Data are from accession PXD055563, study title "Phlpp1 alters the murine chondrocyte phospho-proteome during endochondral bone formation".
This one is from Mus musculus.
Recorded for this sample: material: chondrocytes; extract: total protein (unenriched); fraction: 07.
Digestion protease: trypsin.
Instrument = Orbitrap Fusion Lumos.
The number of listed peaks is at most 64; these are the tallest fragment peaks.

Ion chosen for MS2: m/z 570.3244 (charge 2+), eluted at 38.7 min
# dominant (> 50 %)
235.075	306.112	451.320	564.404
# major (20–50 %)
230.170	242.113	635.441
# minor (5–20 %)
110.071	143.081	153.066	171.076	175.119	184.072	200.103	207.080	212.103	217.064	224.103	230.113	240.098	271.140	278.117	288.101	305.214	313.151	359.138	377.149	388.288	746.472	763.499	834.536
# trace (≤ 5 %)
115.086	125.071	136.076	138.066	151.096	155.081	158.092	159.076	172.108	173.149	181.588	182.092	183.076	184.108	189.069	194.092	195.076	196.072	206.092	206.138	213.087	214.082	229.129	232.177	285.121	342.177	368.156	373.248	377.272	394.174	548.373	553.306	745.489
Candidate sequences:
  M(ox)SAAQALK(tmtpro) [99%]
Chemical formula: C42[13C]7H87N11[15N]2O15S; Cleavages seen: 6 of 7; Taxon: Mus musculus
Peak identities: internal AA-CO = 115.09, internal AA = 143.08, internal SA = 159.08, b2-CH4SO = 171.08, internal AQ-CO = 172.11, internal AQ = 200.10, a2 = 207.08, internal SAA-H2O = 212.10, b2-H2O = 217.06, internal SAA = 230.11, b2 = 235.08, b3-CH4SO = 242.11, internal AAQ = 271.14, a3 = 278.12, b3-H2O = 288.10, tag ion = 305.21, b3 = 306.11, b4-CH4SO = 313.15, internal AAQA = 342.18, b4-H2O = 359.14, b4 = 377.15, y1 = 451.32, y2 = 564.40, y3 = 635.44, y4-H2O = 745.49, y4-NH3 = 746.47, y4 = 763.50, y5 = 834.54